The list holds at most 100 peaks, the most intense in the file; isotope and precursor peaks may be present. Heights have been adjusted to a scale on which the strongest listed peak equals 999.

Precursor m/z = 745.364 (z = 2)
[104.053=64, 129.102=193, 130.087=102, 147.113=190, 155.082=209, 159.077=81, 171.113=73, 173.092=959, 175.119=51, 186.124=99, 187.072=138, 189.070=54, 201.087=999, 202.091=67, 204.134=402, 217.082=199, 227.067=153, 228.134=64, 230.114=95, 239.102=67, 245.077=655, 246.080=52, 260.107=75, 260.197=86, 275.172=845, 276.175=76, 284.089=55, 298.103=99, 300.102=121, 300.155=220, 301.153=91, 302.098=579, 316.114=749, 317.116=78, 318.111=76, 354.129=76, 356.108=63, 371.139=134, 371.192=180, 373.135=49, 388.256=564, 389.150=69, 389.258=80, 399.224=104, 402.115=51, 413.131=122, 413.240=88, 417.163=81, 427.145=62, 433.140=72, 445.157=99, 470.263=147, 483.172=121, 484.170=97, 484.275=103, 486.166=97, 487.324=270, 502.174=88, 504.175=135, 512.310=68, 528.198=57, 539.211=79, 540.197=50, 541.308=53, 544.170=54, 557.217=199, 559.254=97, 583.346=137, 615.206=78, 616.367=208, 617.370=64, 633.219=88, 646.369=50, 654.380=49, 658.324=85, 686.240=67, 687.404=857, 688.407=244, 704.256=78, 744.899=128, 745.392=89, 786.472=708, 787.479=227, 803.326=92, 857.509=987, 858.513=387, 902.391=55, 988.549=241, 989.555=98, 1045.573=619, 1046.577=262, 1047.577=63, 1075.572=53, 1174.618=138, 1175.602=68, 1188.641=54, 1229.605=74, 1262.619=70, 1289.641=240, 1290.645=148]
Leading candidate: AEDEGMAVAEVIAGK
Reliability: 99%
Modifications: none | Elemental formula: C62H104N16O24S | Bond coverage: 13 of 14
What each peak is: 147.113 -> y1 | 204.134 -> y2 | 275.172 -> y3 | 388.256 -> y4 | 487.324 -> y5 | 616.367 -> y6 | 687.404 -> y7 | 786.472 -> y8 | 857.509 -> y9 | 988.549 -> y10 | 1045.573 -> y11 | 1174.618 -> y12 | 1289.641 -> y13 | 201.087 -> b2 | 316.114 -> b3 | 445.157 -> b4 | 502.174 -> b5 | 633.219 -> b6 | 704.256 -> b7 | 803.326 -> b8 | 129.102 -> y1-H2O | 130.087 -> y1-NH3 | 186.124 -> y2-H2O | 298.103 -> b3-H2O | 427.145 -> b4-H2O | 484.170 -> b5-H2O | 615.206 -> b6-H2O | 686.240 -> b7-H2O | 173.092 -> a2 | 417.163 -> a4 | 159.077 -> internal EG-CO | 171.113 -> internal AV | 187.072 -> internal EG | 189.070 -> internal GM | 217.082 -> internal ED-CO | 227.067 -> internal ED-H2O | 245.077 -> internal ED | 260.107 -> internal GMA | 284.089 -> internal DEG-H2O | 300.102 -> internal EGM-H2O | 300.155 -> internal VAE | 302.098 -> internal DEG | 318.111 -> internal EGM | 371.192 -> internal AVAE | 389.150 -> internal EGMA | 399.224 -> internal VAEV | 413.240 -> internal AEVI | 433.140 -> internal DEGM | 104.053 -> imm. M | 202.091 -> b2 isotope | 246.080 -> internal ED isotope | 276.175 -> y3 isotope | 317.116 -> b3 isotope | 389.258 -> y4 isotope | 617.370 -> y6 isotope | 688.407 -> y7 isotope | 787.479 -> y8 isotope | 858.513 -> y9 isotope | 989.555 -> y10 isotope | 1046.577 -> y11 isotope | 1047.577 -> y11 2nd isotope | 1290.645 -> y13 isotope

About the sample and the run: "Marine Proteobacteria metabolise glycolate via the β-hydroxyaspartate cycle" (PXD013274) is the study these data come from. The sample was taken from Paracoccus denitrificans PD1222. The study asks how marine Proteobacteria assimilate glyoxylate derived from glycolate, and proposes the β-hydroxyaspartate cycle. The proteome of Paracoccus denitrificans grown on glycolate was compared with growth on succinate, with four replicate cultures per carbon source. Conditions of this sample: strain: PD1222; material: cells; time: mid-exponential phase; extract: SDS lysate, tryptic peptides (SP3). Proteolytic enzyme: trypsin. The instrument was Q Exactive.